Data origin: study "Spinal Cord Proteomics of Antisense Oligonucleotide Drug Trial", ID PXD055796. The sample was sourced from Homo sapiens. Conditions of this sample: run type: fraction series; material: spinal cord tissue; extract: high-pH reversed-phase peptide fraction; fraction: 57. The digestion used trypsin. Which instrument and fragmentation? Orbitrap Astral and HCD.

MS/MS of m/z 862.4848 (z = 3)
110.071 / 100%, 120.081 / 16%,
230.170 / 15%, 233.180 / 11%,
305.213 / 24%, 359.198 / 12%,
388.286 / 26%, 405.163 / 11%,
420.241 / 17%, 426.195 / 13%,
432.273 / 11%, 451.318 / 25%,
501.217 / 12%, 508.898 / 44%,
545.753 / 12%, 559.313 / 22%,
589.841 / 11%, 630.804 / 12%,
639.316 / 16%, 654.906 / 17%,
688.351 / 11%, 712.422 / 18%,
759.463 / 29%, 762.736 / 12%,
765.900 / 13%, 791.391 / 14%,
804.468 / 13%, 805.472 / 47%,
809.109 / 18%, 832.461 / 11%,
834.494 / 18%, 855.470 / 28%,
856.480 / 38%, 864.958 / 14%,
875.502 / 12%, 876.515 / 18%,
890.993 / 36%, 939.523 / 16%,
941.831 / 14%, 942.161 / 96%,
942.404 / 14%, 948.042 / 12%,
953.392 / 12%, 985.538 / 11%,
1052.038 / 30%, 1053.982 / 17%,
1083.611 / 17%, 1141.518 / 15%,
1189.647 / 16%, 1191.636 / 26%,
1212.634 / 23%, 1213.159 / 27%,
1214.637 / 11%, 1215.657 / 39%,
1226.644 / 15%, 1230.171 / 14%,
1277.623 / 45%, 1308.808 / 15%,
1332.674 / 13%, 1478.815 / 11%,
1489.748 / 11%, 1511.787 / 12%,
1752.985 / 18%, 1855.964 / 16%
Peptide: [TMTpro]-DRDLEQTDK[TMTpro]APEQK[TMTpro] 0.99
Chemical formula: C92[13C]21H188N24[15N]6O37; Theoretical neutral mass: 2584.4278 Da; Precursor error: +1.8 ppm; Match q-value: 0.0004; Source protein: Microtubule-associated protein 1A (MAP1A, P78559); Location: 1520-1533; Species: Homo sapiens; Measured neutral mass: 2584.433 Da
Annotated peaks:
ion	m/z
y4	805.47
b8	1277.62
precursor-18^3+	856.48
b10^2+	890.99
b9^2+	855.47
y1	451.32
intact tag	305.21
b2-17	559.31
y7^2+	712.42
y5	876.52
y13^2+	1083.61
b1	420.24
y6^2+	654.91
b8^2+	639.32
b11^2+	939.52
y6	1308.81
b4	804.47
y11^2+	948.04
b8-17^2+	630.80